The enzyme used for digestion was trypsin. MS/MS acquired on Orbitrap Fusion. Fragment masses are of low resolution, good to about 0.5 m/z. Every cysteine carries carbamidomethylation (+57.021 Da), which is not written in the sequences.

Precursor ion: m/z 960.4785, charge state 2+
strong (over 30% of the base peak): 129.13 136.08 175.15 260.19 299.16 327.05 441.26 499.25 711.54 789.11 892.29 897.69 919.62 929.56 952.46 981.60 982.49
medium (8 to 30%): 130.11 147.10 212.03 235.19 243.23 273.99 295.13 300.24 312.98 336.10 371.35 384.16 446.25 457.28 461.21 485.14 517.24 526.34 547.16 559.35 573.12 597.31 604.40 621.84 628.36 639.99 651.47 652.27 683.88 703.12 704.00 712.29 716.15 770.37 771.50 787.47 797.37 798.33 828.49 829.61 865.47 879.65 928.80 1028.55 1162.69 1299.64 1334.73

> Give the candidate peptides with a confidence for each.
1. YYGDPTNKPNPNLGEIK: almost certain, 99%

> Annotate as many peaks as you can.
y9: 981.60
a2: 299.16
y13(2+): 711.54
y1-H2O: 129.13
parent-NH3(2+): 952.46
b2: 327.05
y2: 260.19
b4: 499.25
y9 M+1: 982.49
y7: 770.37
y15(2+): 797.37
y1: 147.10
y4: 446.25
y5: 559.35
b3: 384.16
y2-NH3: 243.23